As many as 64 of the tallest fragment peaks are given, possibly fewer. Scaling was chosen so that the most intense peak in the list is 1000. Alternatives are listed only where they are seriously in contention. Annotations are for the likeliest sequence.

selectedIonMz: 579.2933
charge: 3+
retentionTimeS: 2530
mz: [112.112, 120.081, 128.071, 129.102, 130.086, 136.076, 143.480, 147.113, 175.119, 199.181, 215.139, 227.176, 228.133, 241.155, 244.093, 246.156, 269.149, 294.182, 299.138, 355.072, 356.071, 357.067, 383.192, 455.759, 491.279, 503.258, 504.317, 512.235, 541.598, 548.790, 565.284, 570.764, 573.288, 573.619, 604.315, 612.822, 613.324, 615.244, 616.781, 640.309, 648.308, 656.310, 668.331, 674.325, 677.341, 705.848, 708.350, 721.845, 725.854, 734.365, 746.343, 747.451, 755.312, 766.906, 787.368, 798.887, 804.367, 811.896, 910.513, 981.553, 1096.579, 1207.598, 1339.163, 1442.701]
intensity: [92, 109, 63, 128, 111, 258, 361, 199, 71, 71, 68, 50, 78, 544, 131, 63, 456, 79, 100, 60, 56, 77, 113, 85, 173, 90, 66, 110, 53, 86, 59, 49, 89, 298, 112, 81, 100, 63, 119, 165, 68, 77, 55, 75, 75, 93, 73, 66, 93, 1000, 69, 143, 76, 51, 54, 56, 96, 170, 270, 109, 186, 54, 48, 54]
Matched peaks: y(1) +K 147.113, y(2) +F 294.182, y(4) +PL 504.317, y(6) +SR 747.451, y(7) +Y 910.513, y(7)++ 455.759, y(8) +A 981.553, y(8)++ 491.279, y(9) +D 1096.579, y(9)++ 548.790, y(10)++ +Q 612.822, y(11)++ +E 677.341, y(12)++ +N 734.365, y(13)++ +E 798.887, b(2) +[Delta:H(2)C(2)]-LE 269.149, b(3) +N 383.192, b(4) +E 512.235, b(10)++ 616.781, b(12) +PL 1442.701, b(12)++ 721.845, y(1)-H2O 129.102, y(1)-NH3 130.086, y(10)-NH3++ 604.315, y(12)-NH3++ 725.854, a(1) 112.112, a(2) 241.155, precursor-H2O+++ 573.288, precursor-NH3+++ 573.619, int(EN) 244.093, immonium F 120.081, immonium Y 136.076, y(10)++ isotope 613.324
Proposed peptides:
* [Delta:H(2)C(2)]-LENEQDAYSRPLFK [toss-up, 55%]
* another sequence or form [toss-up, 45%]

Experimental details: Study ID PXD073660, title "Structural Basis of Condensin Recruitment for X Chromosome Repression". This sample is of Caenorhabditis elegans origin. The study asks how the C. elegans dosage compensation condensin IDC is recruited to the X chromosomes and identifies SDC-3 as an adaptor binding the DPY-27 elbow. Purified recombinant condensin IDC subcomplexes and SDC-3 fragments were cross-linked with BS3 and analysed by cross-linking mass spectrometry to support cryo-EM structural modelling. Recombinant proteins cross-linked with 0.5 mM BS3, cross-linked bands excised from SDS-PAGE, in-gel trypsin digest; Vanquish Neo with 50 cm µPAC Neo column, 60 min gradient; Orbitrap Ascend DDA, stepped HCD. Proteins were digested with trypsin. The spectra were recorded on Orbitrap Ascend.